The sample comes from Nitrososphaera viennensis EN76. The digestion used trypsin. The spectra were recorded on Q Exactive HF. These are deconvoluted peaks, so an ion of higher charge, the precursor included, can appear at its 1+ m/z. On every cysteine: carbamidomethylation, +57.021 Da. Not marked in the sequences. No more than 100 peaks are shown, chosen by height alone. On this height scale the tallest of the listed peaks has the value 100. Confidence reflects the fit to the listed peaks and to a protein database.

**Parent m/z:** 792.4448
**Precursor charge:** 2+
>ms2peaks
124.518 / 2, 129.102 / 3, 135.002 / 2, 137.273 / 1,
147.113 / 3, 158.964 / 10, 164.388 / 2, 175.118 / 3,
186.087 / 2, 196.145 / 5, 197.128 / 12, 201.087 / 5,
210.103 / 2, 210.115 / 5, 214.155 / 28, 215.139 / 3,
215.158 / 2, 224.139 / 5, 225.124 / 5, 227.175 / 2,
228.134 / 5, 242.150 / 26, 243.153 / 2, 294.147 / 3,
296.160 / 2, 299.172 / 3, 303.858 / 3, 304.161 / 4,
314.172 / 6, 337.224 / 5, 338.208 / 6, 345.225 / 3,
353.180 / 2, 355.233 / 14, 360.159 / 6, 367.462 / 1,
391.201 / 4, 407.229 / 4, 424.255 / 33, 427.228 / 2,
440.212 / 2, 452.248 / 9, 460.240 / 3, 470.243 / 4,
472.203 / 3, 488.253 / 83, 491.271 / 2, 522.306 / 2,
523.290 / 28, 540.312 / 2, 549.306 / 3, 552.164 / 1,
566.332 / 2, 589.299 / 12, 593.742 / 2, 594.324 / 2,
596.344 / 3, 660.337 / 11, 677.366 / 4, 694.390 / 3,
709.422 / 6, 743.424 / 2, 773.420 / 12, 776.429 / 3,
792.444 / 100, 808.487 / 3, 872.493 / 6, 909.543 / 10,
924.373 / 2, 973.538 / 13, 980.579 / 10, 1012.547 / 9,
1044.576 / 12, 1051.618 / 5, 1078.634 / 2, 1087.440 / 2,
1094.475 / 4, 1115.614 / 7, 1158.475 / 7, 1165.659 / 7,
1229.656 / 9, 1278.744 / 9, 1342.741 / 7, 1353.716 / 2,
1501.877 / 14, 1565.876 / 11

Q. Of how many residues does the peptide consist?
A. Length: 15 residues.

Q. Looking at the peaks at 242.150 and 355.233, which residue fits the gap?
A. The two peaks differ by 113.083; this matches leucine or isoleucine (L/I), residue mass 113.084.

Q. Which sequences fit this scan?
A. QLLNAATVIATPPM(ox)K - confident, 99%

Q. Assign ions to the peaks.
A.
| m/z | ion |
|---|---|
| 147.113 | y1 +K |
| 294.147 | y2 +M(ox) |
| 391.201 | y3 +P |
| 488.253 | y4 +P |
| 589.299 | y5 +T |
| 660.337 | y6 +A |
| 773.420 | y7 +I |
| 872.493 | y8 +V |
| 973.538 | y9 +T |
| 1044.576 | y10 +A |
| 1115.614 | y11 +A |
| 1229.656 | y12 +N |
| 1342.741 | y13 +L |
| 242.150 | b2 +QL |
| 355.233 | b3 +L |
| 540.312 | b5 +NA |
| 129.102 | y1-H2O |
| 424.255 | y4-CH4SO |
| 470.243 | y4-H2O |
| 709.422 | y7-CH4SO |
| 808.487 | y8-CH4SO |
| 909.543 | y9-CH4SO |
| 980.579 | y10-CH4SO |
| 1051.618 | y11-CH4SO |
| 549.306 | y11-H2O++ |
| 1165.659 | y12-CH4SO |
| 1278.744 | y13-CH4SO |
| 224.139 | b2-H2O |
| 225.124 | b2-NH3 |
| 337.224 | b3-H2O |
| 338.208 | b3-NH3 |
| 452.248 | b4-NH3 |
| 522.306 | b5-H2O |
| 523.290 | b5-NH3 |
| 594.324 | b6-NH3 |
| 694.390 | b7-H2O |
| 1078.634 | b11-H2O |
| 214.155 | a2 |
| 792.444 | prec++ |
| 186.087 | int(NA) |
| 227.175 | int(LL) |
| 228.134 | int(LN) |
| 296.160 | int(TPP) |
| 299.172 | int(LNA) |
| 215.158 | a2 M+1 |
| 243.153 | b2 M+1 |

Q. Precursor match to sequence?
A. Compared with the calculated m/z (792.4449), the error amounts to -0.1 ppm.

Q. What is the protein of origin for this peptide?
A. 50S ribosomal protein L3 (rpl3p, A0A060HGI5), residues 70 to 84.

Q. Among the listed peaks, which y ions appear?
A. y1, y2, y3, y4, y5, y6, y7, y8, y9, y10, y11, y12 and y13.

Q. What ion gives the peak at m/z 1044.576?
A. At m/z 1044.576: y10, corresponding to the last 10 residues (ATVIATPPMK), charge 1+.